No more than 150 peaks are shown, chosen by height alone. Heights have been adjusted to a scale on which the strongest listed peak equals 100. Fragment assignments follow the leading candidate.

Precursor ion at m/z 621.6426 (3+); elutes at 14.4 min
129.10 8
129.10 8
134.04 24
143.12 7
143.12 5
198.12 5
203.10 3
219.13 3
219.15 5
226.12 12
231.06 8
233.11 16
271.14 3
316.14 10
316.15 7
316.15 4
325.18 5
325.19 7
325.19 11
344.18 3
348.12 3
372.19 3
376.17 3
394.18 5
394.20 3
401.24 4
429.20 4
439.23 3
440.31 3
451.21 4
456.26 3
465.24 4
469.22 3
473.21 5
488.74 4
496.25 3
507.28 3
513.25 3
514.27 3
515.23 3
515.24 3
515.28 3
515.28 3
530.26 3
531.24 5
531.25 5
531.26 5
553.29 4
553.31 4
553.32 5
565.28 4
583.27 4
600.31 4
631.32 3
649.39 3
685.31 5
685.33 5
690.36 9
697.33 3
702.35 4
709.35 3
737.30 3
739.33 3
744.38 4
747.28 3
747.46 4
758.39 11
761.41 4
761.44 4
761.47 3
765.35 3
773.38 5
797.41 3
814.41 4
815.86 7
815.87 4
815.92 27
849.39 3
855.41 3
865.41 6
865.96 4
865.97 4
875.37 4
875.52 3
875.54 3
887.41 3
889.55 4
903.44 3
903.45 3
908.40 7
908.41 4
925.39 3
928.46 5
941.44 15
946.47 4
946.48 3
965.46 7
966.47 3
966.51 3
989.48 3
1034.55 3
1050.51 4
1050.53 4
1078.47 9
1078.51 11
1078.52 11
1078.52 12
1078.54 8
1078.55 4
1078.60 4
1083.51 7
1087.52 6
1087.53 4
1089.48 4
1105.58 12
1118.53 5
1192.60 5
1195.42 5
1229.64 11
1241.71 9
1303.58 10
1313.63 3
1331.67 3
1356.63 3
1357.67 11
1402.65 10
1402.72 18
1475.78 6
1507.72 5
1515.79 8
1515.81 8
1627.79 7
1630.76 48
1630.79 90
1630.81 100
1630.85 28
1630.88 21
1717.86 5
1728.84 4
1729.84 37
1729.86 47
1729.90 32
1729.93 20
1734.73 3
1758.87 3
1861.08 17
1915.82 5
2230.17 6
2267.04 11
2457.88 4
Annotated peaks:
mz,ion
134.04,y1
143.12,a2
233.11,y2
325.19,internal PQV
348.12,y3
394.18,internal HQQ
530.26,b5-H2O
531.24,internal HQQH
531.25,b9-NH3++
685.33,b6
758.39,b13++
773.38,y13-H2O++
815.92,b14++
865.41,b15++
887.41,y15-H2O++
941.44,b8
1050.51,a9
1050.53,y9
1078.51,b9
1303.58,b11
1402.65,b12
1515.79,b13
1630.81,b14
1729.86,b15
Leading candidate: AVETFHQQHPQVIDVD, firm, 99%
Modifications: none
Elemental formula: C82H123N23O27
Theoretical neutral mass: 1861.8959 Da
Mass error: +5.4 ppm
Bonds covered: 9 of 15
Taxon: Homo sapiens
Precursor neutral mass: 1861.906 Da

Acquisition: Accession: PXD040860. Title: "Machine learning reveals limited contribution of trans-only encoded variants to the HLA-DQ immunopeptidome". Taxon: Homo sapiens. Sample details: run type: fraction series; strain: IHW09023; material: HLA-homozygous B lymphoblastoid cells; medium: RPMI with 15% fetal bovine serum and sodium pyruvate; extract: HLA-DQ-bound peptides (SPVL3 antibody affinity eluate); fraction: RP-HPLC fraction 19. Data were acquired on peptides that had not been treated with a protease. Spectra from TripleTOF 5600.